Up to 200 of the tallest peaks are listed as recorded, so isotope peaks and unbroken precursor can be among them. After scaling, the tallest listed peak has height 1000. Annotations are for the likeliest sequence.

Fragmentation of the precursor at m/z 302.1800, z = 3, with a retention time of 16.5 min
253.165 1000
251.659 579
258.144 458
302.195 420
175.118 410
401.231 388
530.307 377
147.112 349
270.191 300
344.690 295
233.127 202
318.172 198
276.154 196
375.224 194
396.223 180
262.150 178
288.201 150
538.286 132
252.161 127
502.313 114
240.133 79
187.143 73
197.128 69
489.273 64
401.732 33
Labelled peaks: y1 147.112, b3-H2O 2+ 175.118, b2-NH3 253.165, y2-H2O 258.144, b2 270.191, y2 276.154, y5 2+ 318.172, y3 375.224, y6 2+ 396.223, a4 502.313, b4 530.307, y4 538.286
Potential peptides:
1) LRPYVEK	99%
PTMs: none
Precursor error: +0.4 ppm
Explained intensity: 60%
Bond coverage: 6 of 6
Observed mass: 903.518 Da
Order not shown by the fragments: none

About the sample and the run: Experimental condition: organism: Homo sapiens; material: dental calculus (ancient). Digested with trypsin. Instrument for these spectra: Q Exactive HF.